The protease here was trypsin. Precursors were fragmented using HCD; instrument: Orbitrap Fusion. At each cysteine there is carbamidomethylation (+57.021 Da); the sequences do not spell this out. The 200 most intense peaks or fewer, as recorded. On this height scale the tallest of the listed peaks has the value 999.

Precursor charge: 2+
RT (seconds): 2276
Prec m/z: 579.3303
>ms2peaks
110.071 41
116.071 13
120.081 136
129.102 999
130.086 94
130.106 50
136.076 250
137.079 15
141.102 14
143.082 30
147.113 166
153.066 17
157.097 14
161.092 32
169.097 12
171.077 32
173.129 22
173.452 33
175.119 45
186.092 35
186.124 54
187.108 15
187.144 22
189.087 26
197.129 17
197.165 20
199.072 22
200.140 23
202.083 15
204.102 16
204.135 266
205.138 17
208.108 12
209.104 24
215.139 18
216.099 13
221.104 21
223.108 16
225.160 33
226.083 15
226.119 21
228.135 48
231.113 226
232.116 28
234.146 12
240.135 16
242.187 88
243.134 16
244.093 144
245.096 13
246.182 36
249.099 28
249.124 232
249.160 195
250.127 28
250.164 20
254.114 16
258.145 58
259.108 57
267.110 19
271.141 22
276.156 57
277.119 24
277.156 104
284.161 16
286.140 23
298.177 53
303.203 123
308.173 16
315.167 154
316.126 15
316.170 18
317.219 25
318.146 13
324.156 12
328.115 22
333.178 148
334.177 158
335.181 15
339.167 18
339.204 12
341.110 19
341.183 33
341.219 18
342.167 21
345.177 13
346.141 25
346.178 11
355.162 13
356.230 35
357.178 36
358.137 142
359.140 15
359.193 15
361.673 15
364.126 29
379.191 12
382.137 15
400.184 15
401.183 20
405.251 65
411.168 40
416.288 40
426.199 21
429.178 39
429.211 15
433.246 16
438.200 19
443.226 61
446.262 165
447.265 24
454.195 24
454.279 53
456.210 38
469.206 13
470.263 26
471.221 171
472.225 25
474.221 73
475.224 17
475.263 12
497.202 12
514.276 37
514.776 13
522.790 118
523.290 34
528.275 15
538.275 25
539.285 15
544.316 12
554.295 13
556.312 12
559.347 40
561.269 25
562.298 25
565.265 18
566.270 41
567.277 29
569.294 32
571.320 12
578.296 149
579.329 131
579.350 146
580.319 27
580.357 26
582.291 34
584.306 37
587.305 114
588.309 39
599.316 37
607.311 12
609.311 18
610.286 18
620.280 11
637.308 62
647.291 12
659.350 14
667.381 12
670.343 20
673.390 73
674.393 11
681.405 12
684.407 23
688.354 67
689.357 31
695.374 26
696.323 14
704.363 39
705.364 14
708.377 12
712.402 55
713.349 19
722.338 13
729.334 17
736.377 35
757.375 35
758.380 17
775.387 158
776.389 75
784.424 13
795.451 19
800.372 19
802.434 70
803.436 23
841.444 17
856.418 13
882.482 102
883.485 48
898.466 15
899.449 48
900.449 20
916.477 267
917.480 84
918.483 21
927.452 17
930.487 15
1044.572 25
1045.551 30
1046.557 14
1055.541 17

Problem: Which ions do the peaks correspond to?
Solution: 147.113 = y1, 204.135 = y2, 333.178 = y3, 446.262 = y4, 559.347 = y5, 673.390 = y6, 802.434 = y7, 916.477 = y8, 1044.572 = y9, 522.790 = y9++, 242.187 = b2, 356.230 = b3, 599.316 = b5, 712.402 = b6, 129.102 = y1-H2O, 130.086 = y1-NH3, 186.124 = y2-H2O, 187.108 = y2-NH3, 315.167 = y3-H2O, 784.424 = y7-H2O, 898.466 = y8-H2O, 899.449 = y8-NH3, 514.276 = y9-NH3++, 225.160 = b2-NH3, 339.204 = b3-NH3, 582.291 = b5-NH3, 695.374 = b6-NH3, 571.320 = a5, 684.407 = a6, 579.329 = precursor++, 339.167 = ENI-H2O internal, 341.219 = NII internal, 357.178 = ENI internal, 358.137 = NEN internal, 470.263 = ENII internal, 471.221 = NENI internal, 130.106 = y1-H2O 13C, 205.138 = y2 13C, 316.170 = y3-H2O 13C, 359.140 = NEN internal 13C, 447.265 = y4 13C, 472.225 = NENI internal 13C, 514.776 = y9-NH3++ 13C, 523.290 = y9++ 13C, 674.393 = y6 13C, 803.436 = y7 13C, 900.449 = y8-NH3 13C, 917.480 = y8 13C, 918.483 = y8 13C2

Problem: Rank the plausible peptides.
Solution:
  LKNENIIEGK [99%]

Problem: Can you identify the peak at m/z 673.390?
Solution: Peak m/z 673.390 -> y6: the last 6 residues (NIIEGK), charge 1+.

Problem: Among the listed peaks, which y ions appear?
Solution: y1, y2, y3, y4, y5, y6, y7, y8 and y9.

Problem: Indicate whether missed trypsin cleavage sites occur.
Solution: 1 altogether: after K2.